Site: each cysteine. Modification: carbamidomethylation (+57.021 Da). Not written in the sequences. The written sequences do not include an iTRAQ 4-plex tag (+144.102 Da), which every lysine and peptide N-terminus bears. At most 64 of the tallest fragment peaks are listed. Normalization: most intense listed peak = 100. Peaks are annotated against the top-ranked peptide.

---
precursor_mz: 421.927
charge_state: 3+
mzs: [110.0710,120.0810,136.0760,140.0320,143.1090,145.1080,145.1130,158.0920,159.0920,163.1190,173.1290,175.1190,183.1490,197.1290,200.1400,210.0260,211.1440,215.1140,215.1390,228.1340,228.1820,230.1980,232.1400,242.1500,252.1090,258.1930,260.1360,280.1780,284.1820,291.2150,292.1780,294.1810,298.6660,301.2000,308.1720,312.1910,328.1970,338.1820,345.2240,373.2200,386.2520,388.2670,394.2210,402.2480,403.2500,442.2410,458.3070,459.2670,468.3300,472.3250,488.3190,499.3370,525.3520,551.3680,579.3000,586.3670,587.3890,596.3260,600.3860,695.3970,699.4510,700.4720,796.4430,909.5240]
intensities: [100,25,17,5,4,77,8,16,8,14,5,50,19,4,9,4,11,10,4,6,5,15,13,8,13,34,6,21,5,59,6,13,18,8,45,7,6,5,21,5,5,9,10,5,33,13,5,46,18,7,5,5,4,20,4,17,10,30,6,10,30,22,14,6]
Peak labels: 110.0710 = immonium H, 145.1080 = intact tag, 158.0920 = y(1)-NH3, 175.1190 = y(1), 183.1490 = int(PL-CO), 197.1290 = int(LT-H2O), 200.1400 = int(NL-CO), 211.1440 = int(PL), 215.1140 = y(2)-NH3, 215.1390 = int(LT), 228.1340 = int(NL), 230.1980 = a(1), 232.1400 = y(2), 252.1090 = int(HN), 258.1930 = b(1), 294.1810 = int(PLT-H2O), 298.6660 = y(5)++, 312.1910 = int(PLT), 328.1970 = y(3)-NH3, 338.1820 = int(TVH), 345.2240 = y(3), 442.2410 = y(4)-NH3, 459.2670 = y(4), 468.3300 = b(3), 551.3680 = b(4)-H2O, 579.3000 = y(5)-NH3, 596.3260 = y(5), 695.3970 = y(6), 796.4430 = y(7), 909.5240 = y(8)
Sequence: LPLTVHNLGR, 99%
Modified residues: only the fixed ones
Calculated mass: 1262.7581 Da
Cleavages seen: 9 of 9
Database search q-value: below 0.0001
Protein match: Cilia and flagella-associated protein 47 (Cfap47, A0A0G2JEB6)
Species: Mus musculus
Measured neutral mass: 1262.759 Da

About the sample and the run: Organism: Mus musculus. The sample: material: sperm; itraq mix: Cmtm4 knockout and wild type. Peptides were produced with trypsin as the protease. Acquisition instrument: Q Exactive.